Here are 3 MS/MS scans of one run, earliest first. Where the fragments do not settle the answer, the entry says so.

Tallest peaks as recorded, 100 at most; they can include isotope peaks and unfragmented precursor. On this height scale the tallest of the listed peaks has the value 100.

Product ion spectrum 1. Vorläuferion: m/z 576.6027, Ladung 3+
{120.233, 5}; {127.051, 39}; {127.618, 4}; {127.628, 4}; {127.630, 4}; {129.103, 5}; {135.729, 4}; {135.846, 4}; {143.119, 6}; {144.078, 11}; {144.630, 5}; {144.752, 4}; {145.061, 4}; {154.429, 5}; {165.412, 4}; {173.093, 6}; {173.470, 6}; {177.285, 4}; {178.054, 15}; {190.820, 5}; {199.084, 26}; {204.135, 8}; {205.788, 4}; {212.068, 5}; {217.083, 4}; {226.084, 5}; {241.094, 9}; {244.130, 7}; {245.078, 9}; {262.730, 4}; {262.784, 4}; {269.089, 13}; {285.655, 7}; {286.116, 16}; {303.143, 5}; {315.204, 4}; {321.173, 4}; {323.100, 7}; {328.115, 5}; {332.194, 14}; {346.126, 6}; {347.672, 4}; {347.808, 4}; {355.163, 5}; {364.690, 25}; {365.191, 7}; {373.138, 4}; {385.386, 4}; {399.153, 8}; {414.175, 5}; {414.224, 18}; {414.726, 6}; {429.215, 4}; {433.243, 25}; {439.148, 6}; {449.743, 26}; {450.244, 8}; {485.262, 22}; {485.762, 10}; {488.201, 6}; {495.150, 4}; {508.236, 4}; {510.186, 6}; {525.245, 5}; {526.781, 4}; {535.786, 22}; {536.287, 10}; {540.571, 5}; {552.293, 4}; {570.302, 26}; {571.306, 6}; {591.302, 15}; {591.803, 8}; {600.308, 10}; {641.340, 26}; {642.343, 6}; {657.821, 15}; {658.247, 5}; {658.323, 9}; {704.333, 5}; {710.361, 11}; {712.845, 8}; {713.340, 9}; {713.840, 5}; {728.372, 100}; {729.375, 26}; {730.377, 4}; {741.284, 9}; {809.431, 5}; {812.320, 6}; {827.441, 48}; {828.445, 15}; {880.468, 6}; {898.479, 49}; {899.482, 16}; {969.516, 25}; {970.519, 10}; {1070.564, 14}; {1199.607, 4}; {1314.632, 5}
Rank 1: (+57.02)-NNQDETAAVSAHTGAGK (70%)
Neutral mass: 1726.786 Da
Matched peaks:
y8	728.372
y10	898.479
y9	827.441
y10++	449.743
y8 iso1	729.375
y6	570.302
y7	641.340
y5	433.243
y11	969.516
y8++	364.690
y12++	535.786
y11++	485.262
y9++	414.224
y10 iso1	899.482
b2	286.116
y9 iso1	828.445
y14++	657.821
y13-H2O++	591.302
y12	1070.564
y4	332.194
b2-NH3	269.089
y8-H2O	710.361
a1	144.078
y12++ iso1	536.287
y11 iso1	970.519
y13++	600.308
y11++ iso1	485.762
y15-NH3++	713.340
b6-H2O	741.284
internal-DE	245.078
y14++ iso1	658.323
y15-H2O++	712.845
y10++ iso1	450.244
y13-H2O++ iso1	591.803
y2	204.135
y6++	285.655
y8++ iso1	365.191
internal-TAA	244.130
y7 iso1	642.343
y9++ iso1	414.726
y10-H2O	880.468
internal-TA	173.093
internal-DET	346.126
b7-H2O	812.320
y6 iso1	571.306
y1-H2O	129.103
y15-NH3++ iso1	713.840
y9-H2O	809.431
b5	658.247
internal-DET-H2O	328.115
b3	414.175
y14	1314.632
y13	1199.607
y6-H2O	552.293
y12-H2O++	526.781
internal-QDE	373.138
y7++	321.173
internal-DE-CO	217.083
y8 iso2	730.377

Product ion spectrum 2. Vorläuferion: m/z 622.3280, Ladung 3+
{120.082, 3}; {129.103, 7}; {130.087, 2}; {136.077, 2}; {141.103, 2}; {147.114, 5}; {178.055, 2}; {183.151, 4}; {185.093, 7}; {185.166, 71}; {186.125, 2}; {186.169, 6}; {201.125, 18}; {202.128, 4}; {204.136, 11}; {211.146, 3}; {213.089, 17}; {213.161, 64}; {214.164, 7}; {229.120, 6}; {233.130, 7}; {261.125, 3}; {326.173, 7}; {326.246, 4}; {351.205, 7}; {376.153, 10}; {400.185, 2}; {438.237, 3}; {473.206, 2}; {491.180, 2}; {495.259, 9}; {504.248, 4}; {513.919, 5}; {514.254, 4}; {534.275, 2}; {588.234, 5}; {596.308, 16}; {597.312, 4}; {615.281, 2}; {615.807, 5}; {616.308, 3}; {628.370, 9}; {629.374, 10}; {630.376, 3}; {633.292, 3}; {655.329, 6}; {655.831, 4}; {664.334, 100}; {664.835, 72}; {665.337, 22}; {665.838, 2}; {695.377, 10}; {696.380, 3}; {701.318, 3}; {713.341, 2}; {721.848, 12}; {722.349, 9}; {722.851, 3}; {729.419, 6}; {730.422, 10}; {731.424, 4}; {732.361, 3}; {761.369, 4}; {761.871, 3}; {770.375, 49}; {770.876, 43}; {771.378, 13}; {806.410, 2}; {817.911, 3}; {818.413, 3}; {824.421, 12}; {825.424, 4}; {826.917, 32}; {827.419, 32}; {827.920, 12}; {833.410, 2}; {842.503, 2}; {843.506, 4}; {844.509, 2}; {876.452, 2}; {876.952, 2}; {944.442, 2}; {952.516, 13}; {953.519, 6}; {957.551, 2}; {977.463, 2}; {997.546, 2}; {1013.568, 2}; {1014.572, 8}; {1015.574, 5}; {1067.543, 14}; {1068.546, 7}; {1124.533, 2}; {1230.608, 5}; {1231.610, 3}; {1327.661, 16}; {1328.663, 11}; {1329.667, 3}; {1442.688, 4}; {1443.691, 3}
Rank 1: IVLPDPYDKEVTGSFGK (99%)
PTMs: none
Share of listed intensity explained: 91%
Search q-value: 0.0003
Neutral mass: 1863.962 Da
Residues whose order the peaks leave open: none
Matched peaks:
y12++	664.334
y12++ iso1	664.835
a2	185.166
b2	213.161
y14++	770.375
y14++ iso1	770.876
y15++	826.917
y15++ iso1	827.419
y12++ iso2	665.337
internal-VT	201.125
internal-PD	213.089
y12	1327.661
y6	596.308
y10	1067.543
y14++ iso2	771.378
y9	952.516
y13++	721.848
y15++ iso2	827.920
y8	824.421
y12 iso1	1328.663
y2	204.136
y7	695.377
internal-DPY	376.153
y13++ iso1	722.349
y5	495.259
y3	351.205
internal-LPD	326.173
y10 iso1	1068.546
internal-PY-CO	233.130
y1-H2O	129.103
internal-PD-CO	185.093
b2 iso1	214.164
y12-H2O++	655.329
internal-EV	229.120
y9 iso1	953.519
a2 iso1	186.169
internal-PDPYD	588.234
y11	1230.608
y1	147.114
y11++	615.807
y14+++	513.919
b3	326.246
y13	1442.688
internal-VT iso1	202.128
y8 iso1	825.424
y6 iso1	597.312
internal-PYDK	504.248
internal-LP-CO	183.151
y12-H2O++ iso1	655.831
y14+++ iso1	514.254
y14-H2O++	761.369
y11 iso1	1231.610
internal-PY	261.125
internal-PYDKEV	732.361
y12 iso2	1329.667
y7 iso1	696.380
imm(F)	120.082
y15-H2O++	817.911
internal-PYDKE	633.292
y13++ iso2	722.851
y15-H2O++ iso1	818.413
internal-LP	211.146
y13 iso1	1443.691
y14-H2O++ iso1	761.871
y4	438.237
y11++ iso1	616.308
y2-H2O	186.125
y16++	876.452
y10++	534.275
imm(Y)	136.077
y1-NH3	130.087
y12++ iso3	665.838
y16++ iso1	876.952
y8-H2O	806.410
internal-PDPY	473.206
internal-DPYD	491.180
y13-NH3++	713.341

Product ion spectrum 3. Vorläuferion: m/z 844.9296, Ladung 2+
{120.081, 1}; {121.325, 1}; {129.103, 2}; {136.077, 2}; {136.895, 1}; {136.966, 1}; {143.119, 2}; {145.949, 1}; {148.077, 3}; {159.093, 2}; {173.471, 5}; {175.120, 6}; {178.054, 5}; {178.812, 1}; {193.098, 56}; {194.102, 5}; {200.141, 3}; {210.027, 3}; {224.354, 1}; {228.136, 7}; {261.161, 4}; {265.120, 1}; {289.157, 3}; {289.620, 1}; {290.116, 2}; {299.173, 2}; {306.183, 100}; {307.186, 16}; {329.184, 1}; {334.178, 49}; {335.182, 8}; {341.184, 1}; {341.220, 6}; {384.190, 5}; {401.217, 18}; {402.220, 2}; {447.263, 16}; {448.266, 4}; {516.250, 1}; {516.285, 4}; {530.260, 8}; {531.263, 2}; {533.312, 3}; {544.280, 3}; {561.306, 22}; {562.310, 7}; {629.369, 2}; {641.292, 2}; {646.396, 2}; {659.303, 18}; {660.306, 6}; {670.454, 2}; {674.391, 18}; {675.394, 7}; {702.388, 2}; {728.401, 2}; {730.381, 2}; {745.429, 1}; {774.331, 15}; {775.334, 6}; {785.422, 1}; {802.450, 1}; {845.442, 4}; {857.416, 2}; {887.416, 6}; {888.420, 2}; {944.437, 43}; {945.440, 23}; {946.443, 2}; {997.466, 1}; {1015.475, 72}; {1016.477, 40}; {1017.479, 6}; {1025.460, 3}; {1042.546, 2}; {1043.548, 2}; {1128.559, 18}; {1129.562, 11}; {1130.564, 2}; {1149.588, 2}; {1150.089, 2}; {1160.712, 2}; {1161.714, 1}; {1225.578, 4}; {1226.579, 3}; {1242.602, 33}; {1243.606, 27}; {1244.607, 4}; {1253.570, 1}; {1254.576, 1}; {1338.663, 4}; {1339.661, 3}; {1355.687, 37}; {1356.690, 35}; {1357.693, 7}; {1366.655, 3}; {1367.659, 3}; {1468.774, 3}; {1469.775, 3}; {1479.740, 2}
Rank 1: (+57.02)-YLLNIAGIDEEPER (80%)
Neutral mass: 1687.845 Da
Matched peaks:
a2	306.183
y9	1015.475
a1	193.098
b2	334.178
y8	944.437
y9 iso1	1016.477
y12	1355.687
y12 iso1	1356.690
y11	1242.602
y11 iso1	1243.606
y8 iso1	945.440
b4	561.306
y3	401.217
b5	674.391
y5	659.303
y10	1128.559
a2 iso1	307.186
b3	447.263
y6	774.331
y10 iso1	1129.562
b2 iso1	335.182
y4	530.260
b5 iso1	675.394
internal-LN	228.136
y12 iso2	1357.693
b4 iso1	562.310
y1	175.120
y6 iso1	775.334
internal-LLN	341.220
y7	887.416
y5 iso1	660.306
y9 iso2	1017.479
a1 iso1	194.102
y3-NH3	384.190
y11 iso2	1244.607
b3 iso1	448.266
y12-NH3	1338.663
y11-NH3	1225.578
y13 iso1	1469.775
a4	533.312
y13	1468.774
b4-NH3	544.280
internal-LN-CO	200.141
y11-NH3 iso1	1226.579
y12-NH3 iso1	1339.661
imm(Y)	136.077
y7 iso1	888.420
y8 iso2	946.443
a5	646.396
y10 iso2	1130.564
y5-H2O	641.292
b6-NH3	728.401
y3 iso1	402.220
y4 iso1	531.263
internal-NIA	299.173
b7-NH3	785.422
b6	745.429
b7	802.450
y9-H2O	997.466

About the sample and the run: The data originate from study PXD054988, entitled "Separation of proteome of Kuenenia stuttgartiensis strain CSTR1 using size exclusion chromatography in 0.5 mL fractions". Sampled organism(s): Candidatus Kuenenia stuttgartensis. Cell extract of the anammox bacterium Kuenenia stuttgartiensis strain CSTR1 was separated by size exclusion chromatography into 0.5 mL fractions. Each fraction and the crude extract were analysed by shotgun proteomics to map protein elution profiles. Recorded for this sample: run type: fraction series; strain: CSTR1; material: cell extract; extract: size exclusion fraction F3 (0.5 mL); fraction: F3. Proteolysis was carried out with trypsin. Spectra from Orbitrap Fusion, fragmentation method HCD.